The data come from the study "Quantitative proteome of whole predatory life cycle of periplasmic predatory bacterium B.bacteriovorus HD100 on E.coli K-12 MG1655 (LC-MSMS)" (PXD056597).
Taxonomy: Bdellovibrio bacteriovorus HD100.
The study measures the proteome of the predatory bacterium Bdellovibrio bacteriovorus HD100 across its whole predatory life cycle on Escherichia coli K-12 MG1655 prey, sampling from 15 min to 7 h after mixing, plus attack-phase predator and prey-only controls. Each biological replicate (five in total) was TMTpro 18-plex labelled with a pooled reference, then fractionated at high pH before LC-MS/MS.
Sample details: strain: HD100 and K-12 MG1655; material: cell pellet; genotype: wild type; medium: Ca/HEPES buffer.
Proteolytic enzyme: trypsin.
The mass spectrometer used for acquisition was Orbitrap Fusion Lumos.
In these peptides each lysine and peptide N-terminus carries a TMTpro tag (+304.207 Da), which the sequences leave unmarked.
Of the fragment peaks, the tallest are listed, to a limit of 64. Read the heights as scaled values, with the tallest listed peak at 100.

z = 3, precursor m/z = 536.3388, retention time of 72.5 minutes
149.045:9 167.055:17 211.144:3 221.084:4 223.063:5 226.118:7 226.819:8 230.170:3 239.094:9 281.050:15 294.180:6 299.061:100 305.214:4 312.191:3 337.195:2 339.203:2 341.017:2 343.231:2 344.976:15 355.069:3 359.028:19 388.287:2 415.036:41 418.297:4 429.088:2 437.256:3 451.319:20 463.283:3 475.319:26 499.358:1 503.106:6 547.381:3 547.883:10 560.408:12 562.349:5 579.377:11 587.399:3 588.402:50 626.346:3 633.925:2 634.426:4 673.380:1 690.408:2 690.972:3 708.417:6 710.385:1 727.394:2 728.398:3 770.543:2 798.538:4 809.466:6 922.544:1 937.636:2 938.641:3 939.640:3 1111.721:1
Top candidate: LGIPLTEQK, probability 0.99
Formula: C61[13C]14H129N13[15N]4O20 | Theoretical neutral mass: 1605.9951 Da | Share of listed intensity explained: 33% | Bond coverage: 8 of 8 | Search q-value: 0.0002 | From protein: ABC transporter permease (sufB, Q6MRA6) | Location: 116-124 | Species: Bdellovibrio bacteriovorus | Precursor neutral mass: 1605.995 Da | Residues the ladder does not order: none
Annotated peaks: 451.319 [y1]; 579.377 [y2]; 708.417 [y3]; 809.466 [y4]; 922.544 [y5]; 418.297 [b1]; 475.319 [b2]; 588.402 [b3]; 798.538 [b5]; 562.349 [y2-NH3]; 690.408 [y3-H2O]; 560.408 [a3]; 770.543 [a5]; 294.180 [internal-PLT-H2O]; 312.191 [internal-PLT]; 305.214 [tag ion]